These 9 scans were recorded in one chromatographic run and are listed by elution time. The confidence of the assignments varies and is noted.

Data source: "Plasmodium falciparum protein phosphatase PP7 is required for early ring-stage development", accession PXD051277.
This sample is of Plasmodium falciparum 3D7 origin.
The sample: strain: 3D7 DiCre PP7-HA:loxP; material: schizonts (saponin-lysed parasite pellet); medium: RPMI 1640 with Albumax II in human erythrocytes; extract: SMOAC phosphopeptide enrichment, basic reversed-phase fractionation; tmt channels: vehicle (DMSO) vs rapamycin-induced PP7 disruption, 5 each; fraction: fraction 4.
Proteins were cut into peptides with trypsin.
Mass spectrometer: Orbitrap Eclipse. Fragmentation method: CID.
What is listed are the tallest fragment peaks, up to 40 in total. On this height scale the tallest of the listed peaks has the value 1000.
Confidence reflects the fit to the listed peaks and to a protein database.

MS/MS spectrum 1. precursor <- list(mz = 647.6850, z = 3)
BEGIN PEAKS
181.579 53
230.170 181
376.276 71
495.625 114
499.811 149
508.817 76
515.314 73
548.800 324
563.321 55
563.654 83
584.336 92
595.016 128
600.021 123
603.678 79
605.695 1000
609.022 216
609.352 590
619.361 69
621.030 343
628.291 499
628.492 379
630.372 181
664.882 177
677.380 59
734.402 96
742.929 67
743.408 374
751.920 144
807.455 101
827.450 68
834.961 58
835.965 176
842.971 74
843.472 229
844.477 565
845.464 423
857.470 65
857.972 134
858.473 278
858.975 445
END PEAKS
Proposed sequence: [TMT6plex]-ERS[Phospho]GK[TMT6plex]PENEK[TMT6plex] - high
Mods: a TMT 6/10/11-plex tag on the N-terminus, phosphorylation on S3, a TMT 6/10/11-plex tag on K5 and a TMT 6/10/11-plex tag on K10
Intensity explained: 23%
Bond coverage: 5 of 9
Species: Plasmodium falciparum
What each peak is: y5 845.46, b5 2+ 548.80, whole tag 230.17, y7 2+ 630.37, y8-H3PO4 2+ 664.88, b5-H3PO4 2+ 499.81, b9-H3PO4 2+ 734.40, b3-H3PO4 584.34, b2 515.31, y1 376.28, y3 619.36, y5-H2O 827.45, y9-H3PO4 2+ 742.93

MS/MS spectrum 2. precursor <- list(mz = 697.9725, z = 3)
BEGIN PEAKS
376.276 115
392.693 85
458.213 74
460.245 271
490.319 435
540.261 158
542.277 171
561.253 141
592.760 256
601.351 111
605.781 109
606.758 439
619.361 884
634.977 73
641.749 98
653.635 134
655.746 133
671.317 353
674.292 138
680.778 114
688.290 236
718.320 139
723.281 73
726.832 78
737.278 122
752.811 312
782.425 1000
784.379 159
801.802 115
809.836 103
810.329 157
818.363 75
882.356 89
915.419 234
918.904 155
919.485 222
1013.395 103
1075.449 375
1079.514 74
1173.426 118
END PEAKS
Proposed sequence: [TMT6plex]-ENS[Phospho]QNMC[Carbamidomethyl]HYENK[TMT6plex] - high
Mods: a TMT 6/10/11-plex tag on the N-terminus, phosphorylation on S3, carbamidomethylation on C7 and a TMT 6/10/11-plex tag on K12
Intensity explained: 79%
Bond coverage: 9 of 11
Species: Plasmodium falciparum
What each peak is: y4 782.43, y3 619.36, b8-H3PO4 2+ 606.76, y2 490.32, b7-H3PO4 1075.45, b10-H3PO4 2+ 752.81, y5 2+ 460.25, b9-H3PO4 2+ 688.29, b6-H3PO4 915.42, y5 919.49, b3-H3PO4 542.28, b5-H3PO4 784.38, y6 2+ 540.26, y10 2+ 810.33, y9-NH3 2+ 718.32, b8 2+ 655.75, b9 2+ 737.28, b7 1173.43, y1 376.28, b10 2+ 801.80, y3-H2O 601.35, y7 2+ 605.78, b6 1013.40, b11-H3PO4 2+ 809.84, b5 882.36, y9 2+ 726.83, y11-H3PO4 2+ 818.36, y6 1079.51

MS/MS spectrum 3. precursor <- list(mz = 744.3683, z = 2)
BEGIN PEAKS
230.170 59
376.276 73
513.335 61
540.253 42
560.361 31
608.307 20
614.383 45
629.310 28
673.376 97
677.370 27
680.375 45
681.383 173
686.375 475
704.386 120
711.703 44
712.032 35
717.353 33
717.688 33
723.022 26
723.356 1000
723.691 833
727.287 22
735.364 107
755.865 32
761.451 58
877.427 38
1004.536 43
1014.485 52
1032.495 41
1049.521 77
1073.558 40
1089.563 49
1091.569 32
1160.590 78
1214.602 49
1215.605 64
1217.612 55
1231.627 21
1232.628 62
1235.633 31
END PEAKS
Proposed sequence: [TMT6plex]-S[Phospho]SNEFTHK[TMT6plex] - fairly high or [TMT6plex]-SS[Phospho]NEFTHK[TMT6plex] - very low
Positional isomers that this scan does not fully resolve.
Mods: a TMT 6/10/11-plex tag on the N-terminus, phosphorylation on S1 and a TMT 6/10/11-plex tag on K8
Intensity explained: 15%
Bond coverage: 6 of 7
Species: Plasmodium falciparum
What each peak is for the first candidate: prec-H2O 2+ 735.36, y1 376.28, y2 513.34, whole tag 230.17, y4 761.45, b7-H3PO4 1014.49, y3 614.38, y6 1004.54, y7-H2O 1073.56, b6-H3PO4 877.43, y7 1091.57, b4-H3PO4 629.31, b4 727.29

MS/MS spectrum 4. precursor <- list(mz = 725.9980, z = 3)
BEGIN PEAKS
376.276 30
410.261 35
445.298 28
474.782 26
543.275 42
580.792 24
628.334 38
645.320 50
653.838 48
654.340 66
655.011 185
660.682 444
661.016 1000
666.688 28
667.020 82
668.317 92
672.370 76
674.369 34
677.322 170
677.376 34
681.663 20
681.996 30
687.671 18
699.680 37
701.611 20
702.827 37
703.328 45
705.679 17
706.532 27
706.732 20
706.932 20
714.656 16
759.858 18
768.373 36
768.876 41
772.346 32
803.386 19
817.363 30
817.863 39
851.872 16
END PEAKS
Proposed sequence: [TMT6plex]-YK[TMT6plex]S[Phospho]ENEDNDS[Phospho]K[TMT6plex] - high
Mods: a TMT 6/10/11-plex tag on the N-terminus, a TMT 6/10/11-plex tag on K2, phosphorylation on S3, phosphorylation on S10 and a TMT 6/10/11-plex tag on K11
Intensity explained: 21%
Bond coverage: 5 of 10
What each peak is: b7-H3PO4 2+ isotope 654.34, b6 2+ 645.32, b7-H3PO4 2+ 653.84, b7 2+ isotope 703.33, y2 543.28, b9-H3PO4 2+ isotope 768.88, b9 2+ isotope 817.86, b7 2+ 702.83, b9-H3PO4 2+ 768.37, b3-H3PO4 2+ 410.26, y4-H3PO4 674.37, y4 772.35, b9 2+ 817.36, y1 376.28, y2-H3PO4 445.30, b4-H3PO4 2+ 474.78, b5 2+ 580.79, b10-H3PO4 2+ 851.87

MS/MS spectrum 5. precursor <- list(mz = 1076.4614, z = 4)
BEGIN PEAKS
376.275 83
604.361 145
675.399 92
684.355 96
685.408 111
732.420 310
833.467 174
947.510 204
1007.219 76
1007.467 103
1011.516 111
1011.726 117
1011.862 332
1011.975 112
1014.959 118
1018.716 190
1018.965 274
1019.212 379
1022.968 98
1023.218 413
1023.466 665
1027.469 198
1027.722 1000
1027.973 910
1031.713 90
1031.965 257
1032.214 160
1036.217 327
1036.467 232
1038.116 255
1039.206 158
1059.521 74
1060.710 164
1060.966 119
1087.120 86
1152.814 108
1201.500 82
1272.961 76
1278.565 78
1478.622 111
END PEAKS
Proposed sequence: [TMT6plex]-IINDNS[Phospho]M[Oxidation]NSSNNHFREGSNVNS[Phospho]C[Carbamidomethyl]TEENTGANNK[TMT6plex] - very low or [TMT6plex]-IINDNSM[Oxidation]NS[Phospho]SNNHFREGSNVNS[Phospho]C[Carbamidomethyl]TEENTGANNK[TMT6plex] - very low or [TMT6plex]-IINDNSM[Oxidation]NSS[Phospho]NNHFREGSNVNS[Phospho]C[Carbamidomethyl]TEENTGANNK[TMT6plex] - very low or [TMT6plex]-IINDNSM[Oxidation]NSSNNHFREGS[Phospho]NVNS[Phospho]C[Carbamidomethyl]TEENTGANNK[TMT6plex] - very low
Positional isomers that this scan does not fully resolve.
What each peak is for the first candidate: y5 732.42, y7 947.51, y6 833.47, y3 604.36, b4 685.41, y4 675.40, y1 376.28, b20 2+ 1278.57, y8-NH3 1059.52

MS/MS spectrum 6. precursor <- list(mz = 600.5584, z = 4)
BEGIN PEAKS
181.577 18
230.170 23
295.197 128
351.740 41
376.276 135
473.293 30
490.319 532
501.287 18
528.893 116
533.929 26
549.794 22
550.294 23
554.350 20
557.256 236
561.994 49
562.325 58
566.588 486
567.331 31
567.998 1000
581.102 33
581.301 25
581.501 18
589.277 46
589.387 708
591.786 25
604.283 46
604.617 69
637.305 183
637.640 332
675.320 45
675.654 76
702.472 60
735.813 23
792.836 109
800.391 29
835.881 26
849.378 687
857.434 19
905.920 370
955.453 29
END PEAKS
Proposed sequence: [TMT6plex]-QNIHVDS[Phospho]HDDNLIVNK[TMT6plex] - fairly high
Mods: a TMT 6/10/11-plex tag on the N-terminus, phosphorylation on S7 and a TMT 6/10/11-plex tag on K16
Intensity explained: 72%
Bond coverage: 6 of 15
Species: Plasmodium falciparum
What each peak is: y3 589.39, b12 2+ 849.38, y2 490.32, b12 3+ 566.59, b13 2+ 905.92, b14 3+ isotope 637.64, b14 3+ 637.31, y1 376.28, y3 2+ 295.20, b11 3+ 528.89, b11 2+ 792.84, b15 3+ isotope 675.65, b13 3+ isotope 604.62, y4 702.47, b13 3+ 604.28, b15 3+ 675.32, y4 2+ 351.74, y2-NH3 473.29, b12-H3PO4 2+ 800.39, b14 2+ 955.45, b10 2+ 735.81, whole tag 230.17

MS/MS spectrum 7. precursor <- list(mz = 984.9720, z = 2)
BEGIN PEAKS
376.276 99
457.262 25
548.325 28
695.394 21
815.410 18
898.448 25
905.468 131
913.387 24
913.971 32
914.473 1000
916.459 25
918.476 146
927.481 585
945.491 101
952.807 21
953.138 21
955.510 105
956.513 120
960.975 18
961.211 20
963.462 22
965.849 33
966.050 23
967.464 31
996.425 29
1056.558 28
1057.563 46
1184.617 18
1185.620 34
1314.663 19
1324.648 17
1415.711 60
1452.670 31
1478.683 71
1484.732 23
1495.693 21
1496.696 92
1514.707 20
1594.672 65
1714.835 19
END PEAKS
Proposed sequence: [TMT6plex]-GTS[Phospho]TEQTPYFGDK[TMT6plex] - low or [TMT6plex]-GTST[Phospho]EQTPYFGDK[TMT6plex] - very low or [TMT6plex]-GT[Phospho]STEQTPYFGDK[TMT6plex] - very low
Positional isomers that this scan does not fully resolve.
Species: Plasmodium falciparum
What each peak is for the first candidate: y6 isotope 956.51, y6 955.51, y1 376.28, b7-H2O 996.43, y7 1056.56, y3 548.33, b7-H3PO4 916.46, b3-H3PO4 457.26, b6 913.39, b12-H3PO4 1495.69, y4 695.39, b6-H3PO4 815.41, y8 1184.62

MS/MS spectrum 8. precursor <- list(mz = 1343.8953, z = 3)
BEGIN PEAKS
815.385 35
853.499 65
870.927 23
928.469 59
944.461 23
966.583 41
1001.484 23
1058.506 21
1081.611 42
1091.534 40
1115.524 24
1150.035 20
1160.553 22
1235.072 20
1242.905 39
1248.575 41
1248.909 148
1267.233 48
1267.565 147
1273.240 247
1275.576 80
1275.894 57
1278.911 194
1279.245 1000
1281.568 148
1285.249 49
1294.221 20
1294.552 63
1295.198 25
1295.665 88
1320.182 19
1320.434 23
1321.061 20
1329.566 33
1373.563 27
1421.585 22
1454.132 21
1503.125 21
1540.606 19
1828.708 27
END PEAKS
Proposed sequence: [TMT6plex]-NNNNEIYS[Phospho]DTC[Carbamidomethyl]S[Phospho]NNNFYNDEHDISNYLK[TMT6plex] - low or [TMT6plex]-NNNNEIYS[Phospho]DT[Phospho]C[Carbamidomethyl]SNNNFYNDEHDISNYLK[TMT6plex] - very low or [TMT6plex]-NNNNEIYS[Phospho]DTC[Carbamidomethyl]SNNNFY[Phospho]NDEHDISNYLK[TMT6plex] - very low
Positional isomers that this scan does not fully resolve.
Species: Plasmodium falciparum
What each peak is for the first candidate: b9-H3PO4 1275.58, y5 853.50, b6 928.47, y7 1081.61, y6 966.58, b7 1091.53, b5 815.39, b9 1373.56, b8-H3PO4 1160.55

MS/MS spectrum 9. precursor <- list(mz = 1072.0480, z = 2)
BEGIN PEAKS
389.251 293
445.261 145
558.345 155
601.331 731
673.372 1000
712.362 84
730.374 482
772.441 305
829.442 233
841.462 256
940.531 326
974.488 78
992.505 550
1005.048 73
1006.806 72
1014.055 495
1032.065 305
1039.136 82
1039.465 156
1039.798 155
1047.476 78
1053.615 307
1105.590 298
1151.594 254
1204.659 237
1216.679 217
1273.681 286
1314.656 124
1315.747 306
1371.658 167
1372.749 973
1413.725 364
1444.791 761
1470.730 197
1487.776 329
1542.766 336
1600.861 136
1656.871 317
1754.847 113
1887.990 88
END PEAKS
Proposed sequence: [TMT6plex]-SQIDVS[Phospho]VIYVEPDTLR - high
Mods: a TMT 6/10/11-plex tag on the N-terminus and phosphorylation on S6
Intensity explained: 87%
Bond coverage: 11 of 15
Species: Plasmodium falciparum
What each peak is: b4 673.37, y12-H3PO4 1372.75, b11-H3PO4 1444.79, y5 601.33, y8 992.51, y6 730.37, b10 1413.73, b11 1542.77, y13-H3PO4 1487.78, b7-H3PO4 940.53, b13-H3PO4 1656.87, b8-H3PO4 1053.62, b10-H3PO4 1315.75, b5 772.44, y9 1105.59, y3 389.25, y11-H3PO4 1273.68, b6-H3PO4 841.46, b8 1151.59, y10 1204.66, y7 829.44, b9-H3PO4 1216.68, y12 1470.73, y11 1371.66, b3 558.35, b2 445.26, y14-H3PO4 1600.86, b9 1314.66, b13 1754.85, y6-H2O 712.36, y8-H2O 974.49